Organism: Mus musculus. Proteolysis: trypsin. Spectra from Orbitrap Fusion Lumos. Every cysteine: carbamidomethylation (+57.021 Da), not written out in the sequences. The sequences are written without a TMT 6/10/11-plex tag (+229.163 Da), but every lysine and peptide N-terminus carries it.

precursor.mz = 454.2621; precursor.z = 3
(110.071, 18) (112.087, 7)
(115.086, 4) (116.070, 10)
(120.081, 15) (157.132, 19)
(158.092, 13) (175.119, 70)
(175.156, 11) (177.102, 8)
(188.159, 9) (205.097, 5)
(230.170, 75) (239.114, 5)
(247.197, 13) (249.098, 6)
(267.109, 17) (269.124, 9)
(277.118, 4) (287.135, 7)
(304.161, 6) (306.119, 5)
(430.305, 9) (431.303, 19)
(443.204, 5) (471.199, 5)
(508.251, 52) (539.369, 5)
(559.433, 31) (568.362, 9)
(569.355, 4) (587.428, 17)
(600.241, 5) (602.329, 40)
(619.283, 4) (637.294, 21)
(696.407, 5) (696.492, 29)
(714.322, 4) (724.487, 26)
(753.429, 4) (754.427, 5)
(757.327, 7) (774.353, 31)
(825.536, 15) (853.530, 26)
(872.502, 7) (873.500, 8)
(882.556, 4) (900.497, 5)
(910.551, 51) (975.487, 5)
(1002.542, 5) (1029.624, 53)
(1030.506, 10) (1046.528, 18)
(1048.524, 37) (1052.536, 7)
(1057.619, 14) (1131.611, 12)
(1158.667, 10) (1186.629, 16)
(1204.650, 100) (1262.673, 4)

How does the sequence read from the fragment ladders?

Precursor at m/z 454.2621 and 3+, hence neutral mass 1359.764 Da.

y series (read from the C-terminus; start 19.018, water plus a proton):
y1 175.119: +156.101 = R
y2 304.161: +129.042 = E
y4 508.251: +204.090 = perhaps F + G (order unknown)
y5 637.294: +129.043 = E
y6 774.353: +137.059 = H
Gap from the last y ion to MH+: 586.42 = K(+229.16) with the terminal +229.16

Here is the b series, read from the N-terminus and starting from a proton (1.007):
b1 587.428: +586.421 = K(+229.16) with the terminal +229.16
b2 724.487: +137.059 = H
b3 853.530: +129.043 = E
b4 910.551: +57.021 = G
b5 1057.619: +147.068 = F
Whole peptide (MH+, less water) minus the last b ion: 285.14 = perhaps E + R, or V + W (order unknown)

The sequence assigned to this spectrum is KHEGFER, and its computed mass is 1359.766 Da.

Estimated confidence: near certain
Peak assignments:
immonium H	110.071
immonium R-NH3	112.087
immonium F	120.081
y(1)-NH3	158.092
y(1)	175.119
int. GF-CO	177.102
int. GF	205.097
tag ion	230.170
int. HE-CO	239.114
int. HE-H2O	249.098
int. HE	267.109
int. FE	277.118
y(2)-NH3	287.135
y(2)	304.161
int. HEGF	471.199
y(4)	508.251
a(1)	559.433
b(1)	587.428
y(5)-H2O	619.283
y(5)	637.294
a(2)	696.492
b(2)	724.487
y(6)-NH3	757.327
y(6)	774.353
a(3)	825.536
b(3)	853.530
a(4)	882.556
b(4)	910.551
a(5)	1029.624
b(5)	1057.619